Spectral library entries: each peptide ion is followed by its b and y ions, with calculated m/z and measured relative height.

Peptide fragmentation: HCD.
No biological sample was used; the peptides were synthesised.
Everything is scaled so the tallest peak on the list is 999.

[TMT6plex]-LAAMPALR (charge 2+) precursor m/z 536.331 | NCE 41
175.119	999	y1
288.203	70	y2
343.254	150	b1
359.240	60	y3
414.291	180	b2
456.293	150	y4
485.328	490	b3
587.333	40	y5
616.369	539	b4
658.370	70	y6
729.408	210	y7
897.543	70	b7

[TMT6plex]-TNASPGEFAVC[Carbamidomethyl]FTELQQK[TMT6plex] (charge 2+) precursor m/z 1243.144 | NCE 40
331.218	410	b1
376.276	999	y1
445.261	759	b2
504.334	360	y2
516.298	789	b3
603.330	909	b4
632.393	350	y3
745.477	280	y4
874.520	80	y5
886.447	460	b7
975.567	190	y6
1033.515	230	b8
1104.552	320	b9
1122.636	140	y7
1203.621	200	b10
1282.666	130	y8
1381.735	150	y9

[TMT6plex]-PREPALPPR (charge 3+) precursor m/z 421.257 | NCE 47
175.119	999	y1
242.166	350	b2++
272.172	270	y2
306.687	140	b3++
355.213	290	b4++
369.224	470	y3
390.732	350	b5++
447.274	90	b6++
482.309	100	y4
483.324	60	b2
553.346	120	y5
612.367	20	b3
650.398	210	y6
709.419	60	b4
779.441	40	y7
780.457	100	b5

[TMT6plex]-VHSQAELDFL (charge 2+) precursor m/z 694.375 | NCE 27
279.170	90	y2
329.239	10	b1
376.716	60	b5++
394.197	10	y3
441.238	300	b6++
466.298	30	b2
497.780	130	b7++
507.281	10	y4
553.330	20	b3
555.293	999	b8++
628.827	130	b9++
681.388	40	b4
752.425	30	b5
881.468	60	b6
994.552	30	b7
1109.579	60	b8

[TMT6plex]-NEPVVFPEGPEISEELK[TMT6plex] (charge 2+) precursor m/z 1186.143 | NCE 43
344.213	819	b1
376.276	460	y1
473.256	999	b2
489.360	280	y2
570.308	549	b3
618.402	150	y3
669.377	699	b4
747.445	70	y4
768.445	380	b5
834.477	160	y5
915.514	110	b6
947.561	60	y6
1076.604	10	y7
1141.609	10	b8
1173.656	40	y8
1230.678	70	y9
1359.720	10	y10
1456.773	70	y11
1603.842	10	y12

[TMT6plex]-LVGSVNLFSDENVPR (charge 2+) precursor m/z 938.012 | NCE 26
175.119	60	y1
272.172	420	y2
343.254	869	b1
371.240	80	y3
442.323	749	b2
485.283	310	y4
499.344	180	b3
586.376	200	b4
614.326	999	y5
685.445	260	b5
729.353	60	y6
766.889	30	y14++
799.488	170	b6
816.385	160	y7
912.572	240	b7
963.453	180	y8
1059.640	150	b8
1190.580	210	y10
1261.699	440	b10
1289.648	80	y11
1390.742	110	b11
1433.702	330	y13
1504.785	50	b12
1532.770	290	y14
1603.853	120	b13

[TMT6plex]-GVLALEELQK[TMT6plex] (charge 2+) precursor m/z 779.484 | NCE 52
287.192	999	b1
376.276	130	y1
386.260	799	b2
499.344	490	b3
504.334	40	y2
570.381	320	b4
617.418	20	y3
683.465	70	b5
812.508	50	b6
941.551	10	b7